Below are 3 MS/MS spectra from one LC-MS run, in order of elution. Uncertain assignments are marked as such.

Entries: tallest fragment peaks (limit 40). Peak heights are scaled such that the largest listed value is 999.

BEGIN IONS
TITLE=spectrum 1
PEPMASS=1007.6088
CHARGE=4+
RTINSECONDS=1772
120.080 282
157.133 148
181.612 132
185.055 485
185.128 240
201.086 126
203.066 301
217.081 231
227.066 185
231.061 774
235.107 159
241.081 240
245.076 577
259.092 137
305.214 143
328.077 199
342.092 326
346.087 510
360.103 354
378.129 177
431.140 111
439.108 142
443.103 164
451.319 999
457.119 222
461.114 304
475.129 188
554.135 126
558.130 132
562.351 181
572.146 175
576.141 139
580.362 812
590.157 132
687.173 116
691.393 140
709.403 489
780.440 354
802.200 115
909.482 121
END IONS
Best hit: LAADEDDDDDDEEDDDEDDDDDDFDDEEAEEK(tmtpro) (weak, 60%)
Fragment ions: 120.080: imm F, 157.133: a(2), 185.128: b(2), 305.214: intact tag, 342.092: internal DED-18, 346.087: internal DDD, 360.103: internal DED, 378.129: internal DDF, 431.140: internal ADED, 451.319: y(1), 461.114: internal DDDD, 475.129: internal DEDD, 562.351: y(2)-18, 580.362: y(2), 691.393: y(3)-18, 709.403: y(3), 780.440: y(4), 909.482: y(5)

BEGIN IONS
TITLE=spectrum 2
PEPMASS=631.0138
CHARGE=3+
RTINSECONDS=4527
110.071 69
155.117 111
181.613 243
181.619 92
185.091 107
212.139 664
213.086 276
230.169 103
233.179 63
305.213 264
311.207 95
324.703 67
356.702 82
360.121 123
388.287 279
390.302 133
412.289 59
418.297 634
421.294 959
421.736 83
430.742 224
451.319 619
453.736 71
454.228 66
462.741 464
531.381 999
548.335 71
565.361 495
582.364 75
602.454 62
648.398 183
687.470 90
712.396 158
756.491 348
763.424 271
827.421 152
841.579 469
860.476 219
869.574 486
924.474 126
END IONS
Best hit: (tmtpro)-LLVGS(ph)LPDM(ox)NK(tmtpro) (very strong, 99%)
Modified residues: a TMTpro tag on the N-terminus, phosphorylation on S5, oxidation on M9 and a TMTpro tag on K11; Calculated mass: 1890.0183 Da; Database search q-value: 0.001; Source protein: Glycogen [starch] synthase, muscle (GYS1, P13807)
Fragment ions: 185.091: internal PD-28, 213.086: internal PD, 305.213: intact tag, 324.703: y(3)-64^2, 356.702: y(3)^2, 360.121: internal PDM(ox), 390.302: a(1), 418.297: b(1), 430.742: y(5)-64^2, 451.319: y(1), 453.736: y(5)-18^2, 454.228: y(5)-17^2, 462.741: y(5)^2, 531.381: b(2), 548.335: y(2)-17, 565.361: y(2), 602.454: a(3), 648.398: y(3)-64, 687.470: b(4), 712.396: y(3), 756.491: b(5)-98, 763.424: y(4)-64, 827.421: y(4), 860.476: y(5)-64, 869.574: b(6)-98, 924.474: y(5)

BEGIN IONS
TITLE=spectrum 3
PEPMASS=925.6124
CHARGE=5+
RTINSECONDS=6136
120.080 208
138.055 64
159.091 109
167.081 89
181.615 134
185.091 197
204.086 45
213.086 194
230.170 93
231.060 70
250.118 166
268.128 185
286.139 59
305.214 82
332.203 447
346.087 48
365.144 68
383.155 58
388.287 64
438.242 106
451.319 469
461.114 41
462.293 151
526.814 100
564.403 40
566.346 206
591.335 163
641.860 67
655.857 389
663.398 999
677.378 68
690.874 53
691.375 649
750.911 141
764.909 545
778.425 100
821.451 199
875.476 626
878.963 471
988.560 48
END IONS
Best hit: (tmtpro)-AK(tmtpro)DEEEAFLDWSDDDDDDDDGFDPS(ph)TLPDPDK(tmtpro) selected as M+2 (weak, 40%); (tmtpro)-AK(tmtpro)DEEEAFLDWS(ph)DDDDDDDDGFDPSTLPDPDK(tmtpro) selected as M+2 (very weak, 35%); (tmtpro)-AK(tmtpro)DEEEAFLDWSDDDDDDDDGFDPST(ph)LPDPDK(tmtpro) selected as M+2 (very weak, 15%)
Source protein: Probable ATP-dependent RNA helicase DDX10 (DDX10, Q13206)
Fragment ions under the best match: 120.080: imm F, 159.091: imm W, 185.091: internal DP-28, 213.086: internal DP, 231.060: internal DD, 305.214: intact tag, 332.203: y(3)^2, 346.087: internal DDD, 438.242: y(5)^2, 451.319: y(1), 461.114: internal DDDD, 462.293: b(3)^2, 526.814: b(4)^2, 566.346: y(2), 591.335: b(5)^2, 655.857: b(6)^2, 663.398: y(3), 677.378: internal K(tmtpro)DE, 691.375: b(7)^2, 764.909: b(8)^2, 778.425: y(4), 821.451: b(9)^2, 875.476: y(5), 878.963: b(10)^2, 988.560: y(6)

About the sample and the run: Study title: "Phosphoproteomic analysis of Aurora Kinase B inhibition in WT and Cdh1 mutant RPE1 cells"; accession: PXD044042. In terms of species, the sample is from Homo sapiens. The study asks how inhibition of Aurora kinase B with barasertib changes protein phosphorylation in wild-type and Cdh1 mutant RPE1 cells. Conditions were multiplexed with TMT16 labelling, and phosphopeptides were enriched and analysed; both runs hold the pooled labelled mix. Experimental condition: strain: RPE1; material: cells; tmt mix: wild type and Cdh1 mutant, barasertib and untreated. Enzyme used for proteolysis: trypsin. The instrument was Orbitrap Eclipse, and the fragmentation method was HCD.